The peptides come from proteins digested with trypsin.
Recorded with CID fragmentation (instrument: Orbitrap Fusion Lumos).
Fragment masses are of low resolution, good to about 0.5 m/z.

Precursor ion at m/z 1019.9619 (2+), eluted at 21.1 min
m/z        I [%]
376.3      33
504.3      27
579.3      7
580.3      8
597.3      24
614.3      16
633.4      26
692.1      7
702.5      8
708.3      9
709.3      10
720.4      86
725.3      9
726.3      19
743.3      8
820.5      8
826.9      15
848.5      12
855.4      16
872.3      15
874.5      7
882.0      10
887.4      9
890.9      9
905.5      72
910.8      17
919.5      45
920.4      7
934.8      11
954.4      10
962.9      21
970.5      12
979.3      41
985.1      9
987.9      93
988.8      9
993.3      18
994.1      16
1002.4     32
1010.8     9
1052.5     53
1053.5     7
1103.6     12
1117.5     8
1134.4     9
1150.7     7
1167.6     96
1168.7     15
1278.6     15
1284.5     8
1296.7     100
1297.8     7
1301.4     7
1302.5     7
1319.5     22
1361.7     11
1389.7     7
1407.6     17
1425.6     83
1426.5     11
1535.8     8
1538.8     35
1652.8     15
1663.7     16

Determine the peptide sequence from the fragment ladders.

Precursor: m/z 1019.9619; charge: 2+; neutral mass: 2037.909 Da.

y-ion ladder, read starting at the C-terminus, from H2O plus a proton (19.018):
y1 376.3: +357.3 = K(+229.16)
y2 504.3: +128.0 = Q
y3 633.4: +129.1 = E
y4 720.4: +87.0 = S
y5 848.5: +128.1 = Q
y6 905.5: +57.0 = G
y7 1052.5: +147.0 = a mass that would fit F, or M(+15.99)
y8 1167.6: +115.1 = D
y9 1296.7: +129.1 = E
y10 1425.6: +128.9 = E
y11 1538.8: +113.2 = L/I
y12 1652.8: +114.0 = N
From the last y ion to the whole peptide (MH+): 386.1 = a stretch that the mass alone does not identify

The b series is read from the N-terminus and starts from a proton (1.007):
b? 614.3: +613.3 = a stretch that the mass alone does not identify
b? 743.3: +129.0 = E
b? 872.3: +129.0 = E
b? 1134.4: +262.1 = maybe D + F, or D + M(+15.99), or M + M, or V + Y; order not shown
b? 1319.5: +185.1 = maybe A + N, or G + Q; order not shown
b? 1535.8: +216.3 = maybe D + T, or E + S; order not shown
b? 1663.7: +127.9 = Q
Step from the final b ion to the whole peptide (MH+ - H2O): 357.2 = K(+229.16)

Putting the steps together: [386.1 Da]NLEED[147.0 Da]GQSEQK[TMT6plex]. This is not a full sequence. Leu and Ile weigh the same, so both are written L.

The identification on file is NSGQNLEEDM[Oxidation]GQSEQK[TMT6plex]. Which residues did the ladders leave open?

The gap of 386.1 is NSGQ, calculated 386.155.
The gap of 147.0 is M[Oxidation], calculated 147.035.
Its calculated mass is 2037.911 Da, and the precursor gives 2037.909.

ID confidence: firm, 99%
Peak labels: y1 +K[TMT6plex] 376.3; y2 +Q 504.3; y3 +E 633.4; y4 +S 720.4; y5 +Q 848.5; y6 +G 905.5; y7 +M[Oxidation] 1052.5; y8 +D 1167.6; y9 +E 1296.7; y10 +E 1425.6; y11 +L 1538.8; y12 +N 1652.8; y12++ 826.9; y13++ +Q 890.9; y14++ +G 919.5; y15++ +S 962.9; b6 614.3; b7 +E 743.3; b8 +E 872.3; b10 +DM[Oxidation] 1134.4; b12 +GQ 1319.5; b14 +SE 1535.8; b15 +Q 1663.7; y4-H2O 702.5; y6-H2O 887.4; y8-NH3 1150.7; y9-H2O 1278.6; y10-H2O 1407.6; y13-H2O++ 882.0; b6-NH3 597.3; b7-H2O 725.3; b7-NH3 726.3; b8-NH3 855.4; b9-NH3 970.5; b10-NH3 1117.5; b12-H2O 1301.4; b13-NH3 1389.7; parent-H2O++ 1010.8; y7 isotope 1053.5; y8 isotope 1168.7; y9 isotope 1297.8; y10 isotope 1426.5